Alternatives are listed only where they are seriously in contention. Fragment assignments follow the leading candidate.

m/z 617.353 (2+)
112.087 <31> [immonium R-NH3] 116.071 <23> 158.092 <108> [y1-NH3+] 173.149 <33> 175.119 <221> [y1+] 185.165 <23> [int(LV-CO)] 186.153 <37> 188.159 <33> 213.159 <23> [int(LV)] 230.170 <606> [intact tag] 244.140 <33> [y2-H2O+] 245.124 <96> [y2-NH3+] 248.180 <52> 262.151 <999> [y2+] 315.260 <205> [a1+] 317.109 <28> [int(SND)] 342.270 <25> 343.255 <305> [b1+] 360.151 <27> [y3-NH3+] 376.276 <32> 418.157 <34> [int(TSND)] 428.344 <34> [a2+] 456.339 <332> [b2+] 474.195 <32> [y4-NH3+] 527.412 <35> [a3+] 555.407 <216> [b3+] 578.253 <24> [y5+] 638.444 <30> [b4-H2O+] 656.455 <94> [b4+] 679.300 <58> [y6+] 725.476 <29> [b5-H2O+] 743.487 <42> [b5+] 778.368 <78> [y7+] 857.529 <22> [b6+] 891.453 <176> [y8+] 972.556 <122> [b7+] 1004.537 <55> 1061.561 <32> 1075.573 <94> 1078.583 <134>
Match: [TMT6plex]-ILVTSNDSR, confident
PTMs: a TMT 6/10/11-plex tag on the N-terminus
Calculated mass: 1232.6928 Da
Observed mass: 1232.691 Da
Order not fixed by the main ion series: none

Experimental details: Species in the dataset: Homo sapiens and Mus musculus. Recorded for this sample: material: patient-derived xenograft tumor; clinical group: ER-positive breast cancer; fraction: 05. The digest was prepared with trypsin. How were the spectra acquired? On LTQ Orbitrap, using HCD.